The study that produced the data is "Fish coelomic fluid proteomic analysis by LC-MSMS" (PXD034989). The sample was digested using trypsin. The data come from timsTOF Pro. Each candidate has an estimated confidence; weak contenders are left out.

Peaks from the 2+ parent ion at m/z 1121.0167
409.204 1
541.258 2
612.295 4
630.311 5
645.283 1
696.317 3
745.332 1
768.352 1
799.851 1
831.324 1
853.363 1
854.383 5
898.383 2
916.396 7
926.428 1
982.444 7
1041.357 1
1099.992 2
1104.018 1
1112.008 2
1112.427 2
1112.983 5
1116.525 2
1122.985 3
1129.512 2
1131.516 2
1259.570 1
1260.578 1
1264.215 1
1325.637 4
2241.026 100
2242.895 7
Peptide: EATGVTADGNPVFGASAGTEDFK, probability 90%
Molecular formula: C96H145N25O37
Calculated monoisotopic mass: 2240.0233 Da
Mass error: -2.0 ppm
Share of listed intensity explained: 81%
Backbone bonds with an ion: 8 of 22
From protein: Apolipoprotein B-100 isoform X1 (apobb.2, A0A6P6NSP7)
Location: 85-107
Observed mass: 2240.019 Da
Annotated peaks:
409.204,y3
696.317,y6
854.383,y8
982.444,y10
1129.512,y11
1325.637,y13
630.311,b7
745.332,b8
916.396,b10
1259.570,b13
541.258,b6-H2O
612.295,b7-H2O
898.383,b10-H2O
1112.008,parent-H2O^2
2241.026,parent
1260.578,b13+i